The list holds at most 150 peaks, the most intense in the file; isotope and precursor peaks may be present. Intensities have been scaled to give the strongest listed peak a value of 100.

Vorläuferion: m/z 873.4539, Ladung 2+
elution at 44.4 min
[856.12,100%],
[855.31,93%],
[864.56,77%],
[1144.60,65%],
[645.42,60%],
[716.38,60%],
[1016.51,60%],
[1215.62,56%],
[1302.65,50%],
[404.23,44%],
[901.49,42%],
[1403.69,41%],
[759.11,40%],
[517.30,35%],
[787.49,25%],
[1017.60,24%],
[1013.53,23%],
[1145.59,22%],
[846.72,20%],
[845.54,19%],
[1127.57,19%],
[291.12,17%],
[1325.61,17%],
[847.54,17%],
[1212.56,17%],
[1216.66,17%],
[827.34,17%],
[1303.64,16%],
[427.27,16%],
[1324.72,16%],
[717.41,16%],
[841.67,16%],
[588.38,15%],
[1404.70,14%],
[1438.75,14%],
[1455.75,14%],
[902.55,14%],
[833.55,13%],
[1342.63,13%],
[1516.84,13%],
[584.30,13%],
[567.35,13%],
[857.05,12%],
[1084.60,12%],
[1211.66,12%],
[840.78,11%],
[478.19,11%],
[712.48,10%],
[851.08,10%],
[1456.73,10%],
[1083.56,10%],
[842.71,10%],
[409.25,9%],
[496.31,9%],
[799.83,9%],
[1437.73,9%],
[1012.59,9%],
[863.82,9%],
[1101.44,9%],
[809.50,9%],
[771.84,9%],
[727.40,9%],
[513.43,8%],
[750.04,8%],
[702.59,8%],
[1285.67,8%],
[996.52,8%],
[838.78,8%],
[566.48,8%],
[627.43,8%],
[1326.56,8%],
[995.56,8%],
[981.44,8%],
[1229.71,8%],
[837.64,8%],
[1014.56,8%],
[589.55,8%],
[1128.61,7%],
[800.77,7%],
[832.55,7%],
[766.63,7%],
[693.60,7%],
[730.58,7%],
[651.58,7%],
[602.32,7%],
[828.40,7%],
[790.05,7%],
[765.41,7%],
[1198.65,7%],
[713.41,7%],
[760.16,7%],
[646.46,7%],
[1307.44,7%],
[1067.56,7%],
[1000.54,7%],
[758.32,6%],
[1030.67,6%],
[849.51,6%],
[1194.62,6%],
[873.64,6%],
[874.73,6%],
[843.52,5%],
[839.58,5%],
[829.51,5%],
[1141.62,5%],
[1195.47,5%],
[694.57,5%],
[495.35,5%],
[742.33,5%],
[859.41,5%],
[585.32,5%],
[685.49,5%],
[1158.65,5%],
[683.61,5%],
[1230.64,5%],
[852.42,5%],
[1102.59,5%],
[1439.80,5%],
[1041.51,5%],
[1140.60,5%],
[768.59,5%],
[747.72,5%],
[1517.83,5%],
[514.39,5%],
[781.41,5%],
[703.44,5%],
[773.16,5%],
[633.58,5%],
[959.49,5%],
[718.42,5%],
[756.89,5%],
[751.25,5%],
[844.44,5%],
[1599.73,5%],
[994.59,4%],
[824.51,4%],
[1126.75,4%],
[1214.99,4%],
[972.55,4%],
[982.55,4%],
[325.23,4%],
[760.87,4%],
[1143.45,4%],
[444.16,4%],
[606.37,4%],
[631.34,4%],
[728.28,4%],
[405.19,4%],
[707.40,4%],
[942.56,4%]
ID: QTLTSAQDNAAGAIIGSK
Assignment confidence: 0.99
Competing matches: none found
PTMs: none; Monoisotopic mass: 1744.8955 Da; Precursor error: -1.3 ppm; Bonds covered: 15 of 17; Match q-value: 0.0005; Neutral mass: 1744.893 Da
Peak labels: 291.12 y3, 404.23 y4, 517.30 y5, 588.38 y6, 645.42 y7, 716.38 y8, 787.49 y9, 901.49 y10, 1016.51 y11, 1144.60 y12, 1215.62 y13, 1302.65 y14, 1403.69 y15, 702.59 y15²⁺, 1516.84 y16, 759.11 y16²⁺, 809.50 y17²⁺, 444.16 b4, 602.32 b6, 959.49 b9, 1101.44 b11, 1158.65 b12, 1342.63 b14, 1455.75 b15, 1127.57 y12-NH3, 1198.65 y13-NH3, 325.23 b3-H2O, 427.27 b4-NH3, 584.30 b6-H2O, 827.34 b8-H2O, 1013.53 b10-NH3, 1083.56 b11-H2O, 1140.60 b12-H2O, 1212.56 b13-NH3, 1324.72 b14-H2O, 1325.61 b14-NH3, 1437.73 b15-H2O, 1438.75 b15-NH3, 864.56 precursor-H2O²⁺, 405.19 y4 13C, 589.55 y6 13C, 646.46 y7 13C, 717.41 y8 13C, 902.55 y10 13C, 1014.56 b10-NH3 13C, 1017.60 y11 13C, 1102.59 b11 13C, 1128.61 y12-NH3 13C, 1145.59 y12 13C, 1216.66 y13 13C, 1303.64 y14 13C, 1326.56 b14-NH3 13C, 1404.70 y15 13C, 1439.80 b15-NH3 13C, 1456.73 b15 13C, 1517.83 y16 13C

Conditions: Protease for the digest: trypsin. Note that the data were acquired on LTQ Orbitrap Velos with CID fragmentation. Fragment m/z values are accurate only to about 0.5.